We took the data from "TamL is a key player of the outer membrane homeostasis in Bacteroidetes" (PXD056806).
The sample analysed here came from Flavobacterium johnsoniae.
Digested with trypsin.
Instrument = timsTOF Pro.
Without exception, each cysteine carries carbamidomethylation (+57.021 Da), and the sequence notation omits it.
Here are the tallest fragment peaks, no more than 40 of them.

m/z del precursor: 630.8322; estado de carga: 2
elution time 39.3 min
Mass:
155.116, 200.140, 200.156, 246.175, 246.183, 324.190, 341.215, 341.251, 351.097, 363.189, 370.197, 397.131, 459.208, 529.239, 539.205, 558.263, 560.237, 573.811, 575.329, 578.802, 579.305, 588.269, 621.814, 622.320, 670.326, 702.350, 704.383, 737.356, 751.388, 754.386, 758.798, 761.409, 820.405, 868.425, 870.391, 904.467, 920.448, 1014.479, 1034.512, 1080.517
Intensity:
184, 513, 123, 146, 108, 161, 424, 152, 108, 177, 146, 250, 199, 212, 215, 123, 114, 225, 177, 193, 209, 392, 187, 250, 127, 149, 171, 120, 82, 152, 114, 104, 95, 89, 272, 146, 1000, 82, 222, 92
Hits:
- NILTDENKWK: 0.90
Molecular formula: C56H89N15O18 | Calculated monoisotopic mass: 1259.6510 Da | Error: -0.9 ppm | Matched intensity: 38% | Bonds covered: 3 of 9 | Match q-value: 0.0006 | Species: Flavobacterium johnsoniae | Observed mass: 1259.650 Da | Residues whose order the peaks leave open: T4-E6, N7-K10
Matched peaks:
200.140: a2
324.190: b3-NH3
341.215: b3
459.208: internal-LTDE
558.263: internal-ENKW
573.811: y9++
575.329: y4
622.320: precursor-NH3++
920.448: y7